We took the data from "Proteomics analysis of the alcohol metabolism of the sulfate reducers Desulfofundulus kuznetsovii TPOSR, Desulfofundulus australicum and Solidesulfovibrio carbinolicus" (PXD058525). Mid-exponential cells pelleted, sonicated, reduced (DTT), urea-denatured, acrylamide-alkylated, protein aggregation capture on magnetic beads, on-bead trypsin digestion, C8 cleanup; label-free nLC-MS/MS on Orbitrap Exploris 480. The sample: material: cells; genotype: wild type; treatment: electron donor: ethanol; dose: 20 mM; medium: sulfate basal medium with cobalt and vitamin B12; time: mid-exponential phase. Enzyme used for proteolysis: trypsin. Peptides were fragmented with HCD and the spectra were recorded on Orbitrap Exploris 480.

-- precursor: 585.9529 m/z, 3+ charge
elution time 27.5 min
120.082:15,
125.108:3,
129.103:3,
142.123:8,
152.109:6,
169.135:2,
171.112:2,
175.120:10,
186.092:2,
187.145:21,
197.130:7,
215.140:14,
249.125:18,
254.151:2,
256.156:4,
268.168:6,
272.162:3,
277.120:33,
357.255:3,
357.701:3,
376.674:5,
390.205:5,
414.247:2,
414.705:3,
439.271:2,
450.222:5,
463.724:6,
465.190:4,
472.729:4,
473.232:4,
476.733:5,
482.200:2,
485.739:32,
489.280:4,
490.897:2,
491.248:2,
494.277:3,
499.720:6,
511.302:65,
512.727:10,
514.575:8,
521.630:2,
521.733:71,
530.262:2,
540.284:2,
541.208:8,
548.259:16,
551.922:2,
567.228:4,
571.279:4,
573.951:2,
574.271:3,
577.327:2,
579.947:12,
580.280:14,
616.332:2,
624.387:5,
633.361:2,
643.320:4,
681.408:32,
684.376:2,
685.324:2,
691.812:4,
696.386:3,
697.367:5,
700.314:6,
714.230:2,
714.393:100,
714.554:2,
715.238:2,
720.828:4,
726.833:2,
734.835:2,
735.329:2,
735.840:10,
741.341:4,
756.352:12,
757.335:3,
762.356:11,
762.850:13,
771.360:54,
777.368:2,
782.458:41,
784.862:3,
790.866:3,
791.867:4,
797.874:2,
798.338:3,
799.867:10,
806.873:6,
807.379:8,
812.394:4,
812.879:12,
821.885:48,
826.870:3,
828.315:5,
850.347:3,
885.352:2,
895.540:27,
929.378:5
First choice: LTAANISFADPQSNIR plus a calcium ion in place of two protons (+37.947 Da), site not determined
How sure: low, 40%
Alternative assignments: none
Ions assigned:
* 175.120 = y1
* 489.280 = y4
* 714.393 = y6
* 357.701 = y6^2+
* 735.840 = y13^2+
* 490.897 = y13^3+
* 771.360 = y14^2+
* 514.575 = y14^3+
* 821.885 = y15^2+
* 548.259 = y15^3+
* 215.140 = b2
* 696.386 = y6-H2O
* 697.367 = y6-NH3
* 850.347 = y7-NH3
* 691.812 = y12-NH3^2+
* 726.833 = y13-H2O^2+
* 762.356 = y14-H2O^2+
* 762.850 = y14-NH3^2+
* 812.879 = y15-H2O^2+
* 197.130 = b2-H2O
* 268.168 = b3-H2O
* 187.145 = a2
* 579.947 = precursor-H2O^3+
* 580.280 = precursor-NH3^3+
* 540.284 = PQSNI internal
* 120.082 = imm F